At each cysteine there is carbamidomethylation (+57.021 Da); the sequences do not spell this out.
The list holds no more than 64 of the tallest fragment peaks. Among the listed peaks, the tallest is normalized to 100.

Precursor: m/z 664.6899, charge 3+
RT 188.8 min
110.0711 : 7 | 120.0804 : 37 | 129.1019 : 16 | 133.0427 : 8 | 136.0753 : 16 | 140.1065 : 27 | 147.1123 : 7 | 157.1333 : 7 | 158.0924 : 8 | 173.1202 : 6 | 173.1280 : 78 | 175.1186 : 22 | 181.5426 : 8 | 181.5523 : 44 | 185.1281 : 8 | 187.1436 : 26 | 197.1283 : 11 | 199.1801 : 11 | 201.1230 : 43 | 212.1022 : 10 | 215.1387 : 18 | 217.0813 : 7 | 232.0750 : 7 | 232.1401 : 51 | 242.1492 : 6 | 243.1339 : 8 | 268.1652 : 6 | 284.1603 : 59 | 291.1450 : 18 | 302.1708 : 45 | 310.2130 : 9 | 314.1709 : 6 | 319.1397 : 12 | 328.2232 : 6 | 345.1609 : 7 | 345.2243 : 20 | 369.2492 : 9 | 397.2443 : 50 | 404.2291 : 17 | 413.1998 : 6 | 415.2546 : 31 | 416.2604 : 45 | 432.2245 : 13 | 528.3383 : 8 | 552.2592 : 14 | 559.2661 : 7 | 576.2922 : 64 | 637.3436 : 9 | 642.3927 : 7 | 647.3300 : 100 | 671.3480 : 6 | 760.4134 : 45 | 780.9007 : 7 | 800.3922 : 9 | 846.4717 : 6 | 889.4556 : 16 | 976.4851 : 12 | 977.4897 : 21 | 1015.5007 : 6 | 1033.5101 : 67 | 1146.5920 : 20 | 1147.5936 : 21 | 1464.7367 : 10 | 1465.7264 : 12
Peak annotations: immonium F (120.08), immonium C(cam) (133.04), int LA-28 (157.13), y1-17 (158.09), a2 (173.13), y1 (175.12), int LA (185.13), int IT-28 (187.14), int IT-18 (197.13), b2 (201.12), int IT (215.14), int SE (217.08), int AC (232.08), y2 (232.14), int ALG (242.15), int EL (243.13), b3-18 (284.16), b3 (302.17), int ITI-18 (310.21), int ELA (314.17), int GGGF (319.14), int ITI (328.22), int LAC (345.16), y3 (345.22), b4-18 (397.24), b4 (415.25), y4 (416.26), b5 (528.34), y5-17 (559.27), y5 (576.29), y6 (647.33), y7 (760.41), y16-17(2+) (780.90), b9 (846.47), y8 (889.46), y9 (976.49), y10-18 (1015.50), y10 (1033.51), y11 (1146.59), y11 13C (1147.59), y15 (1464.74)
Hits: {"SITIIGGGFLGSELACALGR": "99%"}
Modified residues: only the fixed ones; Chemical formula: C87H146N24O27S; Matched intensity: 77%; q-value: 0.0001; Protein match: Apoptosis-inducing factor 1, mitochondrial (AIFM1, O95831); Taxon: Homo sapiens

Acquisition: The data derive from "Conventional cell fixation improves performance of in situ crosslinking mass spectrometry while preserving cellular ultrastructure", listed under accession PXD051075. Organisms in this study: Escherichia coli and Homo sapiens. The sample: strain: A549; material: cells; treatment: 4% formaldehyde fixation; dose: 1 mM labeling reagent; time: 30 min labeling; medium: Ham's F-12K with 10% FBS. Proteolysis was carried out with trypsin. Mass spectrometer Orbitrap Eclipse, fragmentation HCD.